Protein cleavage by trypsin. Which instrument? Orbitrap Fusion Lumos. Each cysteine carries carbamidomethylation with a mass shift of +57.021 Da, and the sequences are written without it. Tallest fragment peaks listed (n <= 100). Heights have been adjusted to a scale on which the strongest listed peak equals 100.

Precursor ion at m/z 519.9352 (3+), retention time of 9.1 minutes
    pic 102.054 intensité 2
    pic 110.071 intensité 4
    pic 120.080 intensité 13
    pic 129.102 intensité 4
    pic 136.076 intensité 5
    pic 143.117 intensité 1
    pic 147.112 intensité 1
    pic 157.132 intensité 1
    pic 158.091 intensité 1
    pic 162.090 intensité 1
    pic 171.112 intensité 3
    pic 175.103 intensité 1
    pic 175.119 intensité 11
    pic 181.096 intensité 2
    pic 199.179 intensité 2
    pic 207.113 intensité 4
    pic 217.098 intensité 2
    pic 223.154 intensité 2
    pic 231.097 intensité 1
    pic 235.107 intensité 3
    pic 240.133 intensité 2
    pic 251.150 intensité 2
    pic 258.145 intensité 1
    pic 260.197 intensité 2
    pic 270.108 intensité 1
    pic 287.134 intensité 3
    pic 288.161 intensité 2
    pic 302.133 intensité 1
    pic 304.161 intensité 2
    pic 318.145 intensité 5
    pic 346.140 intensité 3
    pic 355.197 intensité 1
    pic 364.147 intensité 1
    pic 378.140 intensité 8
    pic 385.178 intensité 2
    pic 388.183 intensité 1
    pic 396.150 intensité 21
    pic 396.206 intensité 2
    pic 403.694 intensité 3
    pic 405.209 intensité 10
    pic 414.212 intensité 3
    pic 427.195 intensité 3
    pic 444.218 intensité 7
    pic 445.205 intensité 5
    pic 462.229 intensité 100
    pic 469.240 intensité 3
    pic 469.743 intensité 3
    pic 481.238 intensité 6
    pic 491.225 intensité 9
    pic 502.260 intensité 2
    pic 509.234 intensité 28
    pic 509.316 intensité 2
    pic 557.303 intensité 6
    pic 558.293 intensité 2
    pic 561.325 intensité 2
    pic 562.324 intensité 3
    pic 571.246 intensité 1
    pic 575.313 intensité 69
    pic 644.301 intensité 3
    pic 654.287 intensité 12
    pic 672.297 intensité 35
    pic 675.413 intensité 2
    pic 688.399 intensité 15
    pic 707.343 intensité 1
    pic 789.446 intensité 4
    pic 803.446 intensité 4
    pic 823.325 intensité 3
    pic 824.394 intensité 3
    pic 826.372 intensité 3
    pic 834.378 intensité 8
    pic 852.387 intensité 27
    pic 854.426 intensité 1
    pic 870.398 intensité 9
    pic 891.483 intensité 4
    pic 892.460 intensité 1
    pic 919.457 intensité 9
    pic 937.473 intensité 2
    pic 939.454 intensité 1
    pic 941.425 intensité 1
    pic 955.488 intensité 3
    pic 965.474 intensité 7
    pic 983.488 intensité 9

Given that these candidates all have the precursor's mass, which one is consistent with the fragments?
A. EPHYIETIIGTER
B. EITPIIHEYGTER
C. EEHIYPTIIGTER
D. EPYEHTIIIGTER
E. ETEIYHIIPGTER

C, EEHIYPTIIGTER.

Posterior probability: 99%
Fragment assignments:
- 462.229: y4
- 575.313: y5
- 672.297: b5
- 509.234: b4
- 852.387: b7-H2O
- 396.150: b3
- 688.399: y6
- 654.287: b5-H2O
- 175.119: y1
- 405.209: y3
- 983.488: b8
- 491.225: b4-H2O
- 870.398: b7
- 378.140: b3-H2O
- 965.474: b8-H2O
- 444.218: y4-H2O
- 557.303: y5-H2O
- 481.238: a4
- 136.076: immonium Y
- 445.205: y4-NH3
- 789.446: y7
- 110.071: immonium H
- 644.301: a5
- 414.212: internal-HIY
- 171.112: internal-IG
- 287.134: y2-NH3
- 955.488: a8
- 288.161: y5²⁺
- 251.150: internal-HI
- 385.178: b6²⁺
- 304.161: y2
- 102.054: a1
- 558.293: y5-NH3
- 223.154: internal-HI-CO
- 158.091: y1-NH3
- 388.183: y3-NH3
- 231.097: a2
- 143.117: internal-IG-CO